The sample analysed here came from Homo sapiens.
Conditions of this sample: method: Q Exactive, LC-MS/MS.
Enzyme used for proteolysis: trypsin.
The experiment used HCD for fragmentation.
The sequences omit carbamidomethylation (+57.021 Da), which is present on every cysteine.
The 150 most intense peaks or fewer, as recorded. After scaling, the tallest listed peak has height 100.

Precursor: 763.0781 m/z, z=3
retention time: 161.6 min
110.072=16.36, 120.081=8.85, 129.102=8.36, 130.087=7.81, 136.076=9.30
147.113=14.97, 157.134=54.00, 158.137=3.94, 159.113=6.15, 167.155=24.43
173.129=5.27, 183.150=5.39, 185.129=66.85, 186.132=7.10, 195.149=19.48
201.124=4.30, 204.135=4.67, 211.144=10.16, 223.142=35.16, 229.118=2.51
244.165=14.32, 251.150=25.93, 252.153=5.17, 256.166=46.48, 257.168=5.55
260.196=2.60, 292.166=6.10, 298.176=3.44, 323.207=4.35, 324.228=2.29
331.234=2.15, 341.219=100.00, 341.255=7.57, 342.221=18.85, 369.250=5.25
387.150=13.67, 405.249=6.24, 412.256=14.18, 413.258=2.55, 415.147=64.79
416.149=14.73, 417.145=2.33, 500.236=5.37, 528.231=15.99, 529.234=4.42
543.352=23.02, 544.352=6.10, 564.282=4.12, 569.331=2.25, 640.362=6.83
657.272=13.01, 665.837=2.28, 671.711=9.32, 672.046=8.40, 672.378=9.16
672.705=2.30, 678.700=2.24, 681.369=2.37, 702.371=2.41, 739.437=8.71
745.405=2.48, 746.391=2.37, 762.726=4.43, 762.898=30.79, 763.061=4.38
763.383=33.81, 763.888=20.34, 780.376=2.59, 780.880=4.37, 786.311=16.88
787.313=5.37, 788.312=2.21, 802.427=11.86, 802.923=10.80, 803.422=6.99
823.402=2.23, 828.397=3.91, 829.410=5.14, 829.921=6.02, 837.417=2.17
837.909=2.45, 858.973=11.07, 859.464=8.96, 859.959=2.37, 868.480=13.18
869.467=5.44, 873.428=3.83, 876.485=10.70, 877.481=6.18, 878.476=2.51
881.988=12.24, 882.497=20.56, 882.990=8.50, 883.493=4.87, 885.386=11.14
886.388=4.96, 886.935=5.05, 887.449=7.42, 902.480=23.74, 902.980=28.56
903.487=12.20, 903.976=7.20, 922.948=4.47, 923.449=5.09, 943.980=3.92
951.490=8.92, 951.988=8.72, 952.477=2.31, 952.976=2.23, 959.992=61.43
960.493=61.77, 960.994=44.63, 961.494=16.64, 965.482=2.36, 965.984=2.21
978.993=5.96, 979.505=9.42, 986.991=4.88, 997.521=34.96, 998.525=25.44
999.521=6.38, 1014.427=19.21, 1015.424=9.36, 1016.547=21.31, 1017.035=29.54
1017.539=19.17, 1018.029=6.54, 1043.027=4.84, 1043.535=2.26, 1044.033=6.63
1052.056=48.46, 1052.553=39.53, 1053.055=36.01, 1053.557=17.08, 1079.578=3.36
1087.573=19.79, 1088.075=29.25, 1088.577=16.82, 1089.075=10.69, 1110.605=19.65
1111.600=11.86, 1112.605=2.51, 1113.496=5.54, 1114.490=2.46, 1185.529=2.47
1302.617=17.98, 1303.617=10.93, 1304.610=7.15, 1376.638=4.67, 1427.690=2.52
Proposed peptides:
  IAAIDSLNQYTRGFGHPSLVK - 99%
Monoisotopic mass: 2286.2121 Da
Share of listed intensity explained: 42%
Source protein: Kynurenine--oxoglutarate transaminase 3 (KYAT3, Q6YP21)
Residues: 88-108
Protein's organism: Homo sapiens
Observed mass: 2286.212 Da
Assigned peaks:
110.072: imm(H)
120.081: imm(F)
129.102: y1-18
130.087: y1-17
136.076: imm(Y)
147.113: y1
157.134: a2
158.137: a2 M+1
185.129: b2
186.132: b2 M+1
256.166: b3
257.168: b3 M+1
298.176: PSL internal
341.255: y3-18
369.250: b4
543.352: y5
544.352: y5 M+1
681.369: y12^2
702.371: b13^2
745.405: y13^2
802.427: y14^2
802.923: y14^2 M+1
803.422: y14^2 M+2
902.480: y16^2
902.980: y16^2 M+1
903.487: y16^2 M+2
951.490: y17-17^2
951.988: y17-17^2 M+1
959.992: y17^2
960.493: y17^2 M+1
960.994: y17^2 M+2
961.494: y17^2 M+3
1052.056: y19^2
1052.553: y19^2 M+1
1053.055: y19^2 M+2
1053.557: y19^2 M+3
1087.573: y20^2
1088.075: y20^2 M+1
1088.577: y20^2 M+2
1089.075: y20^2 M+3